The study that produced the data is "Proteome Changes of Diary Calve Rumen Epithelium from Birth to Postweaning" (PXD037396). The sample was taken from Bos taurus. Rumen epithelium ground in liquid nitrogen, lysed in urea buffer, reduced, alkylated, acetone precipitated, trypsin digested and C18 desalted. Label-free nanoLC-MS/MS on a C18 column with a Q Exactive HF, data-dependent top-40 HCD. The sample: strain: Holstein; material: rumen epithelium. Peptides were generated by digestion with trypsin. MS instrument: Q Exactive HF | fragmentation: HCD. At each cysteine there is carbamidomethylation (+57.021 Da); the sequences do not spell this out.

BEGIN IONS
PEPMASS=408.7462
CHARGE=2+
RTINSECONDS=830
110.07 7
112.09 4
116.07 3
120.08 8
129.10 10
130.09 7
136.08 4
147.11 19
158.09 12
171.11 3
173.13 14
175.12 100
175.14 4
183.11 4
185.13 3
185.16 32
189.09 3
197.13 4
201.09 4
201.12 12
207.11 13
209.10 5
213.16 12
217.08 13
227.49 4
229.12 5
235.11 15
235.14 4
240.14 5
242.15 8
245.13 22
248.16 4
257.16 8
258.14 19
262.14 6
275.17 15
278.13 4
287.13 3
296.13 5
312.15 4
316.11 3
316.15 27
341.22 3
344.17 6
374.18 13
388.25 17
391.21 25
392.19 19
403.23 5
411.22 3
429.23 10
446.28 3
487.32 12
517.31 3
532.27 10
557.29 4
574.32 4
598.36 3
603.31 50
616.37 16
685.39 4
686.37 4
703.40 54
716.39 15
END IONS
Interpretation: ISEVLQK
Match confidence: 90%
Chemical formula: C36H65N9O12
Precursor mass error: +3.2 ppm
Backbone bonds with an ion: 6 of 6
Precursor neutral mass: 815.478 Da
Stretches of unproven order: none
Peak identities:
147.11 → y1
275.17 → y2
388.25 → y3
487.32 → y4
616.37 → y5
703.40 → y6
201.12 → b2
429.23 → b4
129.10 → y1-H2O
130.09 → y1-NH3
258.14 → y2-NH3
598.36 → y5-H2O
685.39 → y6-H2O
686.37 → y6-NH3
183.11 → b2-H2O
312.15 → b3-H2O
411.22 → b4-H2O
173.13 → a2
316.15 → internal SEV
341.22 → internal VLQ